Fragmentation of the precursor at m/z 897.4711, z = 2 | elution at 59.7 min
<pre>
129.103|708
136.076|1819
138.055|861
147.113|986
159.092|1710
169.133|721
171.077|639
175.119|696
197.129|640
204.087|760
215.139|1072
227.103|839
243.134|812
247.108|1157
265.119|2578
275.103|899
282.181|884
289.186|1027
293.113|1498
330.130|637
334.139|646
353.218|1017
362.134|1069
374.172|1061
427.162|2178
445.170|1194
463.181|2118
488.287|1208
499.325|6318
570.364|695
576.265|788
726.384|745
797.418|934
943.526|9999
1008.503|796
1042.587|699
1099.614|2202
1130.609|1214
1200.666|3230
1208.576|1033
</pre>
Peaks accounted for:
147.11	y1 +K
289.19	y3 +AA
499.33	y5 +PL
570.36	y6 +A
943.53	y9 +PEF
1042.59	y10 +V
1099.61	y11 +G
1200.67	y12 +T
293.11	b2 +EY
129.10	y1-H2O
275.10	b2-H2O
362.13	b3-H2O
463.18	b4-H2O
576.27	b5-H2O
265.12	a2
169.13	int(VP-CO)
197.13	int(VP)
215.14	int(TI)
227.10	int(PE)
282.18	int(APL)
353.22	int(APLA)
374.17	int(PEF)
136.08	immonium Y
Matches:
#1 EYSTITGVPEFAPLAAK (high, 99%)
Chemical formula: C83H128N18O26
Mass error: +1.6 ppm
Bonds covered: 9 of 16

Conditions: The sample was digested using trypsin. Method used for fragmentation: HCD.